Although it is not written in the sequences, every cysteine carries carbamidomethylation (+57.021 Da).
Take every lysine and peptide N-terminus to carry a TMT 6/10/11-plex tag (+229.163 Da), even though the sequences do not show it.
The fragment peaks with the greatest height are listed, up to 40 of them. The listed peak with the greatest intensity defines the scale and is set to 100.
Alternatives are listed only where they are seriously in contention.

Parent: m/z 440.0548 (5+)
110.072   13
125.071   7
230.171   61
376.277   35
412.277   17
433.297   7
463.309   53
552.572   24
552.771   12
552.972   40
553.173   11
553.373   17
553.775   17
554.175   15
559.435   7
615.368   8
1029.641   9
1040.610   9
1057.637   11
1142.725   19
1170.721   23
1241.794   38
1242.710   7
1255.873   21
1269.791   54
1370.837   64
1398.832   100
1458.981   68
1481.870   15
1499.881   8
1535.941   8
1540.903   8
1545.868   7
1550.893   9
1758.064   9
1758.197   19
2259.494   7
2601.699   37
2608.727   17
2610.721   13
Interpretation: GRPCKIVEM[Oxidation]STSK (99%)
Monoisotopic mass: 2195.2375 Da; Precursor mass error: +0.1 ppm; Matched intensity: 58%; Observed mass: 2195.238 Da
Labelled peaks: 376.277 -> y1, 463.309 -> y2, 552.972 -> y10^3, 1057.637 -> b5, 1170.721 -> b6, 1269.791 -> b7, 1398.832 -> b8, 1545.868 -> b9, 1040.610 -> b5-NH3, 1481.870 -> b9-CH4SO, 1029.641 -> a5, 1142.725 -> a6, 1241.794 -> a7, 1370.837 -> a8, 230.171 -> cleaved tag

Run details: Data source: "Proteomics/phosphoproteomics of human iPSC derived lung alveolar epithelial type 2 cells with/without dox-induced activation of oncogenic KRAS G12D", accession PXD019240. Sampled organism(s): Homo sapiens. Sample conditions: strain: iPSC line with NKX2-1 GFP and SFTPC tdTomato reporters; material: iPSC-derived alveolar epithelial type 2 cells; genotype: doxycycline-inducible KRAS G12D in AAVS1; extract: whole proteome; tmt mix: doxycycline vs vehicle. Cleaved with trypsin. The instrument in this experiment was Q Exactive HF-X. Fragments with a clear isotope pattern were recalculated as singly charged ions.